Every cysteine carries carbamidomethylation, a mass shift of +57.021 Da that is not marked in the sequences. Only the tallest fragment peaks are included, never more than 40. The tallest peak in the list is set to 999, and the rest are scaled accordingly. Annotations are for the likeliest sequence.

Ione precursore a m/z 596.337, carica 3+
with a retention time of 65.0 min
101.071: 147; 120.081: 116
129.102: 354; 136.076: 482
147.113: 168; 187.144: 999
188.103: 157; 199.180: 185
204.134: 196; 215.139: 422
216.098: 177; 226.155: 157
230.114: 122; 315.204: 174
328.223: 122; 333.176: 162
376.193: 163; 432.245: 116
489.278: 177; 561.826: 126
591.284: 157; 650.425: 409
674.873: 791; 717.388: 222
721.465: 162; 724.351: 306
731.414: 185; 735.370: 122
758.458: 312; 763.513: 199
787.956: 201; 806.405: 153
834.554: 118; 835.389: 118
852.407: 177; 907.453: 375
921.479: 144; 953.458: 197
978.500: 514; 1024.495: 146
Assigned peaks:
- Y immonium, 136.076
- b6, 650.425
- y1-H2O, 129.102
- y6, 724.351
- b7, 763.513
- y8, 953.458
- y2, 204.134
- y7, 852.407
- y1, 147.113
- y3, 333.176
- Q immonium, 101.071
- y9, 1024.495
- internal TLI, 328.223
- y7-NH3, 835.389
- y4, 432.245
Call: LPKPTLIATQEYVEGK [0.99]
Monoisotopic mass: 1785.9877 Da
Share of listed intensity explained: 34%
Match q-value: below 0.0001
Precursor neutral mass: 1785.989 Da
Looks chimeric with: NTGGFDIIGSGR/2 at m/z 597.30, with b2 216.098, y4 376.193, y5 489.278, y7 717.388, y9 921.479, y10 978.500

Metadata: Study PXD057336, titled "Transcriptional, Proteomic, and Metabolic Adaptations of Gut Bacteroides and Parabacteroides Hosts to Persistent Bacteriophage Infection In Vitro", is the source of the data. Proteins were proteolysed with trypsin. Spectra from Orbitrap Exploris 480, fragmentation method HCD.